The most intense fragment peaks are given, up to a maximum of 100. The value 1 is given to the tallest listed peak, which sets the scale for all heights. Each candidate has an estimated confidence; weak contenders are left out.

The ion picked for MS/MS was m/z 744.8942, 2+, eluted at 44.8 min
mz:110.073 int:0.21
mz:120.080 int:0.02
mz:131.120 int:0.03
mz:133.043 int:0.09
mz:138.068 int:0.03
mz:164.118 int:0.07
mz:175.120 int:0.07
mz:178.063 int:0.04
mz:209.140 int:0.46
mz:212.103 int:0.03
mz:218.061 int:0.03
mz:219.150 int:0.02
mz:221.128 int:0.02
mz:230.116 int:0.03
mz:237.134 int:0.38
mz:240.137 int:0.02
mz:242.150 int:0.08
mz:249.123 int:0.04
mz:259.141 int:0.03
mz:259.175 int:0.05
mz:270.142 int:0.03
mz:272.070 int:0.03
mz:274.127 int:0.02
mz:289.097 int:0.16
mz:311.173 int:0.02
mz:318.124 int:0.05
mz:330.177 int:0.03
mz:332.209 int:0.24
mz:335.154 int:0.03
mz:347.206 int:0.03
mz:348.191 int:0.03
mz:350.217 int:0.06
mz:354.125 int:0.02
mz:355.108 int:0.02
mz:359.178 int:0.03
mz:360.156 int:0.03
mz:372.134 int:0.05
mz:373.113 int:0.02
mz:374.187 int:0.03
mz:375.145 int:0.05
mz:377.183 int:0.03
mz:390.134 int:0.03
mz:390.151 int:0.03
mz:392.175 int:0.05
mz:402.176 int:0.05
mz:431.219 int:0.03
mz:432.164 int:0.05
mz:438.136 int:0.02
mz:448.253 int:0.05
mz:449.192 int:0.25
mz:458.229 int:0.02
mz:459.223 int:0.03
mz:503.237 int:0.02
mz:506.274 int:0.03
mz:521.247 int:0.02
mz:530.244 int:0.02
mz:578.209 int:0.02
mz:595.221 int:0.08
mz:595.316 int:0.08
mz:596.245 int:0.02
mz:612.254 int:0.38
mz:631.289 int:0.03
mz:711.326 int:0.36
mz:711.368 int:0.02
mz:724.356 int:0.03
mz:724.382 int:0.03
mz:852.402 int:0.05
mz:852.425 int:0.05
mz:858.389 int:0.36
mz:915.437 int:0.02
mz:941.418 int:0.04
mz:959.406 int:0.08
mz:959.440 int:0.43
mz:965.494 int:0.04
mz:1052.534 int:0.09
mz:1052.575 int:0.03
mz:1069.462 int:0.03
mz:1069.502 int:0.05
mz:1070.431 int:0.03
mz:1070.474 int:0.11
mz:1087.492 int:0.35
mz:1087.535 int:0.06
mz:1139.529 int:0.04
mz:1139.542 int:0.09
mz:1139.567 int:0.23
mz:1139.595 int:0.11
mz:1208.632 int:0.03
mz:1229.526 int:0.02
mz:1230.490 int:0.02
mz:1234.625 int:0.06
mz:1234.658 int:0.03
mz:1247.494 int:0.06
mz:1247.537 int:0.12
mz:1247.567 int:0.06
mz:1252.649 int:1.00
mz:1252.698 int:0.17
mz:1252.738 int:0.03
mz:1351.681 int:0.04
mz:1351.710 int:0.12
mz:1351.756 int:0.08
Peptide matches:
* HVLSSLQEFTATR (confident)
Mods: none; Calculated mass: 1487.7732 Da; Precursor error: +0.4 ppm; Protein match: Centrosomal protein of 72 kDa (Cep72, Q9D3R3); Protein's organism: Mus musculus; Order not fixed by the main ion series: A11-T12
Identified fragments:
110.073 → imm H
120.080 → imm F
175.120 → y1
209.140 → a2
237.134 → b2
259.141 → y2-NH3
330.177 → y3-NH3
332.209 → b3-H2O
347.206 → y3
350.217 → b3
431.219 → y4-NH3
448.253 → y4
506.274 → b5-H2O
595.316 → y5
724.356 → y6
852.425 → y7
965.494 → y8
1052.534 → y9
1139.567 → y10
1234.658 → y11-H2O
1252.649 → y11
1351.710 → y12

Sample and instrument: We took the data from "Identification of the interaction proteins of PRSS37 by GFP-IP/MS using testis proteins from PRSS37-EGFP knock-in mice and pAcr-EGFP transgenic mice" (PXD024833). Species: Mus musculus. Sample conditions: material: testis; genotype: PRSS37-EGFP knock-in heterozygous; extract: anti-GFP immunoprecipitation. Proteins were subjected to digestion with trypsin. Mass spectrometer used: TripleTOF 5600.